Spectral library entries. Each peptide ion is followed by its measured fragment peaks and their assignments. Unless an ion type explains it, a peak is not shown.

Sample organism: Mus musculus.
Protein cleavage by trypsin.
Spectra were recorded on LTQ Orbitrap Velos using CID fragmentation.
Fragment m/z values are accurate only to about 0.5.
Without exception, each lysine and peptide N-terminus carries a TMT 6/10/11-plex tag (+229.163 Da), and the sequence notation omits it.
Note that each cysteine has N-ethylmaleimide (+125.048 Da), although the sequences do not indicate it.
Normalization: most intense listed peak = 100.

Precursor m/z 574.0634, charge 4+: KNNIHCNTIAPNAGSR
301.28 30 y6^2+ or y3-H2O
336.81 9 y7^2+
390.22 5 y4
465.01 4 b4^2+
503.87 100 b8^3+
533.46 27 b5^2+
541.49 43 b9^3+
559.30 40 a1
565.24 100 b10^3+
601.29 81 y6
602.28 27 y6 iso1
672.32 57 y7
673.32 20 y7 iso1
704.52 7 b7^2+
746.17 15 b8-H2O^2+
755.15 21 b8^2+
785.38 14 y8
786.43 6 y8 iso1
811.39 11 b9^2+
838.19 12 b10-H2O^2+
847.18 52 b10^2+
886.46 4 y9
How sure: 99%

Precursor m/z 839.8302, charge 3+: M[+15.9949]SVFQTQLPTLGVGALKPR
669.65 100 y11^2+
710.37 17 b4
726.16 23 y12^2+
870.57 30 y6
871.52 21 y6 iso1
969.60 21 y7
1026.60 41 y8
1067.46 19 b7
1068.51 14 b7 iso1
1180.61 53 b8
1181.67 48 b8 iso1
1337.71 48 y11
How sure: 99%

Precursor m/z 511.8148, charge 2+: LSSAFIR
158.11 3 y1-NH3
175.11 20 y1
271.16 8 y2-NH3
315.27 8 a1
343.27 12 b1
418.32 4 y3-NH3
430.34 5 b2
499.38 3 b3-H2O
502.97 28 p-H2O^2+
517.33 4 b3
588.40 33 b4
589.34 4 b4 iso1
593.33 6 y5
680.36 38 y6
681.38 4 y6 iso1
707.44 6 a5
735.43 100 b5
736.43 9 b5 iso1
820.48 5 a6
848.46 44 b6
849.45 5 b6 iso1
How sure: 99%

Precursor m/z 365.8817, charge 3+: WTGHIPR
110.10 9 immonium H
175.04 9 y1
254.18 4 y2-H2O
261.68 36 y4^2+
272.15 86 y2
290.22 6 y5^2+
356.21 100 b4^2+
359.85 23 p-H2O^3+
385.26 63 y3
386.14 6 y3 iso1
412.72 19 b5^2+
416.28 3 b1
499.26 3 b2-H2O
517.28 4 b2
522.35 11 y4
556.37 4 b3-H2O
574.26 45 b3
575.34 5 b3 iso1
711.33 20 b4
712.22 4 b4 iso1
How sure: 99%